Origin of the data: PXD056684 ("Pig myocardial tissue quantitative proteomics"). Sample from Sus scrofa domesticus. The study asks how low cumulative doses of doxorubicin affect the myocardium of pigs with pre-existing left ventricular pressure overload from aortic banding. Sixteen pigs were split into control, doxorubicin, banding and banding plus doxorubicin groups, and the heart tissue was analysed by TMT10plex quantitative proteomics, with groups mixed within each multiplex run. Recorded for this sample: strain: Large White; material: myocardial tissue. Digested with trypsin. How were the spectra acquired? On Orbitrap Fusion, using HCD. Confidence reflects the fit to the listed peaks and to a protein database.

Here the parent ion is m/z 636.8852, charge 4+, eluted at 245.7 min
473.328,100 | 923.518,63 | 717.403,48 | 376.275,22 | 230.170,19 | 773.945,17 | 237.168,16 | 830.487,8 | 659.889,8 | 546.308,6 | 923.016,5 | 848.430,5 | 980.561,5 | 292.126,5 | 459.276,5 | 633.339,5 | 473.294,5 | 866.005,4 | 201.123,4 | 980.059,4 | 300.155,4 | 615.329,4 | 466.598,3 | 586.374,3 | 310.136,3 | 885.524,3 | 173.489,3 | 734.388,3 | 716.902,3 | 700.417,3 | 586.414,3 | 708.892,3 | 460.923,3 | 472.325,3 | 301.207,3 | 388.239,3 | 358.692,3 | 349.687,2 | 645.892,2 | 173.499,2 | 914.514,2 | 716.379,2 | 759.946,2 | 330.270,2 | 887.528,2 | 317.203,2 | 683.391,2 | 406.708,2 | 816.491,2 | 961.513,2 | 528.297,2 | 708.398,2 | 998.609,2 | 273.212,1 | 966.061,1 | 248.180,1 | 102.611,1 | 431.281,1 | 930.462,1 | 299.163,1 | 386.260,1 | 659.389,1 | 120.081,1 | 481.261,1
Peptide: [+229.1629]-ASASSTNLK[+229.1629]DILADLIPK[+229.1629]
Estimated confidence: very strong, 99%
Modified residues: a TMT 6/10/11-plex tag on the N-terminus, a TMT 6/10/11-plex tag on K9 and a TMT 6/10/11-plex tag on K18; Chemical formula: C105[13C]12H201N24[15N]3O34; Theoretical neutral mass: 2543.5143 Da; Share of listed intensity explained: 84%; Bonds covered: 17 of 17; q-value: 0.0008; Neutral mass: 2543.512 Da; Cleavage: one end was not made by the enzyme
What each peak is:
473.328,100 y2 | 923.518,63 b14^2 | 717.403,48 b10^2 | 376.275,22 y1 | 230.170,19 cleaved tag | 773.945,17 b11^2 | 237.168,16 y2^2 | 830.487,8 b12^2 | 659.889,8 b9^2 | 546.308,6 b4 | 923.016,5 ? | 848.430,5 b7 | 980.561,5 b15^2 iso1 | 292.126,5 ? | 459.276,5 b3 | 633.339,5 b5 | 473.294,5 int. K[+229.1629]D | 866.005,4 b13^2 | 201.123,4 ? | 980.059,4 b15^2 | 300.155,4 int. LAD | 615.329,4 b5-18 | 466.598,3 ? | 586.374,3 int. LK[+229.1629]D | 310.136,3 ? | 885.524,3 ? | 173.489,3 ? | 734.388,3 b6 | 716.902,3 ? | 700.417,3 int. NLK[+229.1629]D | 586.414,3 y3 | 708.892,3 b10-17^2 | 460.923,3 ? | 472.325,3 ? | 301.207,3 b1 | 388.239,3 b2 | 358.692,3 ? | 349.687,2 ? | 645.892,2 ? | 173.499,2 ? | 914.514,2 b14-18^2 | 716.379,2 b6-18 | 759.946,2 ? | 330.270,2 ? | 887.528,2 ? | 317.203,2 ? | 683.391,2 ? | 406.708,2 ? | 816.491,2 ? | 961.513,2 b8 | 528.297,2 b4-18 | 708.398,2 b10-18^2 | 998.609,2 ? | 273.212,1 a1 | 966.061,1 ? | 248.180,1 ? | 102.611,1 ? | 431.281,1 a3 | 930.462,1 ? | 299.163,1 ? | 386.260,1 ? | 659.389,1 ? | 120.081,1 ? | 481.261,1 ?